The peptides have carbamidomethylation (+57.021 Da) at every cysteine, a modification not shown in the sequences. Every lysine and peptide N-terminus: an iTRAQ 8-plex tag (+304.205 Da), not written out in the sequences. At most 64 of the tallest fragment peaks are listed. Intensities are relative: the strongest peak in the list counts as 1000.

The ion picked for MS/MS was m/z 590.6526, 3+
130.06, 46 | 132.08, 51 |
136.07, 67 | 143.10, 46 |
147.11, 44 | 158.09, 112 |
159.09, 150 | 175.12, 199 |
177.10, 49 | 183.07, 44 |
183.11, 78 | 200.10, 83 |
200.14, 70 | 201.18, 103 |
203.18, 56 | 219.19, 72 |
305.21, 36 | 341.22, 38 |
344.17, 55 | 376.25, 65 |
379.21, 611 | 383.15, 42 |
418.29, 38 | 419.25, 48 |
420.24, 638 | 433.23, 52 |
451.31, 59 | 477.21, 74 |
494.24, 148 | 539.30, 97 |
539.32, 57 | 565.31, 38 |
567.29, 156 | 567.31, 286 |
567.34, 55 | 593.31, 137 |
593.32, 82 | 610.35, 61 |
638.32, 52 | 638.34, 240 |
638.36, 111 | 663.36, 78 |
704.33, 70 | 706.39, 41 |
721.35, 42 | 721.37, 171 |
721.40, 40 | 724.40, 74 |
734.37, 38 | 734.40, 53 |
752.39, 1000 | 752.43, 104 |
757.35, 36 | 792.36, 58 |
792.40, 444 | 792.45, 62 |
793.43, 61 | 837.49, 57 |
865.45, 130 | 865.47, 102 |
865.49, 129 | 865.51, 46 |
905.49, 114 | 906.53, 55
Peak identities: 752.39 -> b4, 420.24 -> b1, 379.21 -> y3, 792.40 -> y7, 567.31 -> b2, 638.34 -> b3, 494.24 -> y4, 593.31 -> y5, 905.49 -> y8, 158.09 -> y1-NH3, 865.47 -> b5, 593.32 -> y11-H2O++, 477.21 -> y4-NH3, 724.40 -> a4, 704.33 -> y6-NH3, 610.35 -> a3, 539.32 -> a2, 721.35 -> y6, 341.22 -> internal NLL, 734.37 -> b4-H2O, 305.21 -> intact tag
What it could be:
* DFANLLAQVDGFR	99%
Chemical formula: C73[13C]7H124N21[15N]O23
Error: -3.1 ppm
Share of listed intensity explained: 58%
Cleavages seen: 10 of 12
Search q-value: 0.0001
Residues whose order the peaks leave open: G11-R13

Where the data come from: Sample source (organism): Arachis hypogaea. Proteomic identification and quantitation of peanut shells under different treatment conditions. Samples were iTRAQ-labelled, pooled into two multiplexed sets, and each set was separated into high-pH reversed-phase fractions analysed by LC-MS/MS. The proteins had been digested by trypsin. These spectra were measured on TripleTOF 5600.